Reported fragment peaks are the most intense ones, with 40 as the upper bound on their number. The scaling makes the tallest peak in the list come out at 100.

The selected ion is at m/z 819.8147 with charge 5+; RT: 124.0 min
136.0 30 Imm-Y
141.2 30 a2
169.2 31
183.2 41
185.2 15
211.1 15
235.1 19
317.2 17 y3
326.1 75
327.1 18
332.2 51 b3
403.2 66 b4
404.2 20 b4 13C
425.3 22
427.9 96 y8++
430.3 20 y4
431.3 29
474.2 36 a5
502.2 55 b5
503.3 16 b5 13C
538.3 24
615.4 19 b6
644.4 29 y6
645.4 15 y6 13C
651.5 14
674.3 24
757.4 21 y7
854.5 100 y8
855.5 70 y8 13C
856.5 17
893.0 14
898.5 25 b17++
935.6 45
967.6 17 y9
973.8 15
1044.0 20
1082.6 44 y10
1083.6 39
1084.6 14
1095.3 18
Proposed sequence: APYAVIGDATEEQHLSLHDNHFDNQPIDLPLDVLLGK [90%]
Mods: none; Molecular formula: C183H280N48O59; Calculated monoisotopic mass: 4094.0385 Da; Bond coverage: 12 of 36; Measured neutral mass: 4094.037 Da; Stretches of unproven order: A1-Y3, G7-L17, H18-I27, D32-V33, L35-K37

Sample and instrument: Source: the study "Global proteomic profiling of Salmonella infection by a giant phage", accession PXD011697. Sample conditions: organism: Salmonella enterica serovar Typhimurium; material: cells; medium: M9CA medium with glucose. Enzyme: trypsin. Mass spectrometer: Orbitrap Fusion Lumos. Fragments were measured at unit resolution, so match them within 0.5 m/z.